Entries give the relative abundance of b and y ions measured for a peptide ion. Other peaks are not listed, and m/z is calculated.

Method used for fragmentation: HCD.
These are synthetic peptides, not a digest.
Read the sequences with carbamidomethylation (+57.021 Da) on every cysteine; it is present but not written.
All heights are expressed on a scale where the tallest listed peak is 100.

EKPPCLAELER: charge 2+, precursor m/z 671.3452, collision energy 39
175.119	29	y1
304.162	4	y2
355.198	4	b3
417.246	17	y3
445.724	3	y7++
494.250	65	y8++
542.776	89	y9++
546.288	10	y4
617.325	38	y5
730.409	48	y6
890.440	63	y7
987.493	100	y8
1084.546	47	y9

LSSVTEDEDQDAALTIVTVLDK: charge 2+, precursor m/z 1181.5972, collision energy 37
147.113	37	y1
201.123	69	b2
262.140	70	y2
288.155	40	b3
375.224	100	y3
474.292	50	y4
575.340	89	y5
674.408	65	y6
787.492	31	y7
888.540	51	y8
1001.624	24	y9
1072.661	17	y10
1143.698	10	y11

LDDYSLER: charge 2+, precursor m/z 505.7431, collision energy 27
175.119	9	y1
229.118	48	b2
304.162	7	y2
334.174	1	y5++
344.145	34	b3
391.688	1	y6++
417.246	13	y3
449.201	1	y7++
504.278	63	y4
507.209	1	b4
594.241	1	b5
667.341	39	y5
707.325	1	b6
782.368	100	y6
836.367	1	b7
897.395	73	y7

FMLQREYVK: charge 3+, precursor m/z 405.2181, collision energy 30
147.113	53	y1
246.181	12	y2
279.116	9	b2
347.698	3	y5++
409.245	5	y3
411.727	16	y6++
468.269	100	y7++
533.789	81	y8++
538.287	2	y4
694.388	8	y5
805.403	9	b6
822.447	22	y6
935.531	6	y7
968.466	3	b7